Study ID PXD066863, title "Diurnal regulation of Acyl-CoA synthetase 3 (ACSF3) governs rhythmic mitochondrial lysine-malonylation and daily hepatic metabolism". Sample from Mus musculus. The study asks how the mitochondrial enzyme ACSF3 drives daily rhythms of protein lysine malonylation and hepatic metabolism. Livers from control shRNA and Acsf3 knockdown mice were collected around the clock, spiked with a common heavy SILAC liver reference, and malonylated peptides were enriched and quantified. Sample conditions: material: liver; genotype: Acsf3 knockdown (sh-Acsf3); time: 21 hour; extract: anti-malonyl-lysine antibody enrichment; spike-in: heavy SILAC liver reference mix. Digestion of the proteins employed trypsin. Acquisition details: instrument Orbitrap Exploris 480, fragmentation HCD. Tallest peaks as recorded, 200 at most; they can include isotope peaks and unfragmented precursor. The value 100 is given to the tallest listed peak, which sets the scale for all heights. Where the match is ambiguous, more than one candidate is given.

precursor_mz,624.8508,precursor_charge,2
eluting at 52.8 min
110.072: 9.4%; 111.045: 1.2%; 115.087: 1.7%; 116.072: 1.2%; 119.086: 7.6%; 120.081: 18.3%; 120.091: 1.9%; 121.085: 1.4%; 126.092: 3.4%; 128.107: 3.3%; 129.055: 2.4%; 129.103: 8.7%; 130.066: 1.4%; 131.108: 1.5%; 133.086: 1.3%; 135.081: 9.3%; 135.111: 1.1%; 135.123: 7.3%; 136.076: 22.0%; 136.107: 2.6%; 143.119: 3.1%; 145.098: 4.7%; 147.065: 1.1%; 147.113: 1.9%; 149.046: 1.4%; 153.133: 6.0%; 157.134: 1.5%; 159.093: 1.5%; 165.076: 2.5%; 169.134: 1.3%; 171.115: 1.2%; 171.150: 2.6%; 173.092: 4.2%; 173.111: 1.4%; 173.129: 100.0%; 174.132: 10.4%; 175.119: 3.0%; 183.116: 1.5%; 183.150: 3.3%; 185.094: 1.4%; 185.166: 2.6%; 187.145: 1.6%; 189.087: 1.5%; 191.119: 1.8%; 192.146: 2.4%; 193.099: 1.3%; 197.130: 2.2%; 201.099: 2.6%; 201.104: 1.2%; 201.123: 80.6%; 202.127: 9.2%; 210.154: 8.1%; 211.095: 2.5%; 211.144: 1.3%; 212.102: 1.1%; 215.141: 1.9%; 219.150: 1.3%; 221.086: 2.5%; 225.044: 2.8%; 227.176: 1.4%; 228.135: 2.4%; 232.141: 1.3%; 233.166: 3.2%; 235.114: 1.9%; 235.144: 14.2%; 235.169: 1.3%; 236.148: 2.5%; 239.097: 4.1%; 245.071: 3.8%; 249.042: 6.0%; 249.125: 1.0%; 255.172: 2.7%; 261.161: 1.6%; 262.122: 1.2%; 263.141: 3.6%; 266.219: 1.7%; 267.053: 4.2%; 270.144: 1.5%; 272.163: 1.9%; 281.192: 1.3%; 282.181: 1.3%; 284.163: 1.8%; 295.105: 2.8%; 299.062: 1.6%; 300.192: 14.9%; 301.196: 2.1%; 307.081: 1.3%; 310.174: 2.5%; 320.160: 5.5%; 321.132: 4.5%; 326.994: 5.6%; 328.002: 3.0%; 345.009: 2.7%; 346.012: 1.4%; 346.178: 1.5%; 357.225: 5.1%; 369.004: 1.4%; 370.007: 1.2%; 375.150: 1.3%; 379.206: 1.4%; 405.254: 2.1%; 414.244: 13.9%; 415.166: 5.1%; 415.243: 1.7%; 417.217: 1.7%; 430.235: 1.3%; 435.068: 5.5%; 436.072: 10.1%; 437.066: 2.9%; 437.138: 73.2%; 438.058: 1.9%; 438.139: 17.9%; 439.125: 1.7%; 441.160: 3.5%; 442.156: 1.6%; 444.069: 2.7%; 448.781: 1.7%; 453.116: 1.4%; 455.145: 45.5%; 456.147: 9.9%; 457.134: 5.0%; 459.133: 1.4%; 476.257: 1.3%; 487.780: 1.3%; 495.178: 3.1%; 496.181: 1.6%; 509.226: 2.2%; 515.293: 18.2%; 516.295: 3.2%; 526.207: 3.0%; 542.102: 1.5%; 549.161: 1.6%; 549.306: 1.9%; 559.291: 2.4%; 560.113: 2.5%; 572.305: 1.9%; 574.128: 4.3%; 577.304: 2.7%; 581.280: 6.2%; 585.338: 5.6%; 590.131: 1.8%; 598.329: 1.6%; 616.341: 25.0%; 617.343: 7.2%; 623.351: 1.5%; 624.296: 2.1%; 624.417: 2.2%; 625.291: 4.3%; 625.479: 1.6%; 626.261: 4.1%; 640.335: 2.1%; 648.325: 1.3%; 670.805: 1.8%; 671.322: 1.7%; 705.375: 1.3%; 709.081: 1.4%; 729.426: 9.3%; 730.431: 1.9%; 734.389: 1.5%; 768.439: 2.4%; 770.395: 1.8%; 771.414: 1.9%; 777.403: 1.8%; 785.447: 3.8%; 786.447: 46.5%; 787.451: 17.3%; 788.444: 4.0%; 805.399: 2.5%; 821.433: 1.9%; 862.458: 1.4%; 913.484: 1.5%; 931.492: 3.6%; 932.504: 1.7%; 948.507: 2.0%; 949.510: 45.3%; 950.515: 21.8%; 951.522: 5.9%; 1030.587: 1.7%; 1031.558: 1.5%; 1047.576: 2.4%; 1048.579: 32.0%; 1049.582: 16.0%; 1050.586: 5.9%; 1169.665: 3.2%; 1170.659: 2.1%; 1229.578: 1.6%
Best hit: TVVYGITTGFGK(+6.02)
How sure: very strong, 99%
Modifications: a heavy SILAC label on K12; Error: +1.1 ppm; Explained intensity: 56%; Observed mass: 1247.687 Da; Residues the ladder does not order: T1-V2
Fragment matches: 153.13 y1 +K(+6.02), 210.15 y2 +G, 357.23 y3 +F, 414.24 y4 +G, 515.29 y5 +T, 616.34 y6 +T, 729.43 y7 +I, 786.45 y8 +G, 949.51 y9 +Y, 1048.58 y10 +V, 201.12 b2 +TV, 300.19 b3 +V, 135.12 y1-H2O, 136.11 y1-NH3, 192.15 y2-H2O, 598.33 y6-H2O, 768.44 y8-H2O, 931.49 y9-H2O, 1031.56 y10-NH3, 183.12 b2-H2O, 282.18 b3-H2O, 173.13 a2, 143.12 internal-GI-CO, 171.12 internal-GI, 187.15 internal-IT-CO, 197.13 internal-IT-H2O, 215.14 internal-IT, 235.14 internal-VY-CO, 262.12 internal-GFG, 263.14 internal-VY, 272.16 internal-GIT, 320.16 internal-VYG, 120.08 immonium F, 136.08 immonium Y, 121.09 immonium F iso1, 174.13 a2 iso1, 202.13 b2 iso1, 236.15 internal-VY-CO iso1, 301.20 b3 iso1, 415.24 y4 iso1, 516.30 y5 iso1, 617.34 y6 iso1, 730.43 y7 iso1, 787.45 y8 iso1, 932.50 y9-H2O iso1, 950.52 y9 iso1, 951.52 y9 iso2, 1049.58 y10 iso1, 1050.59 y10 iso2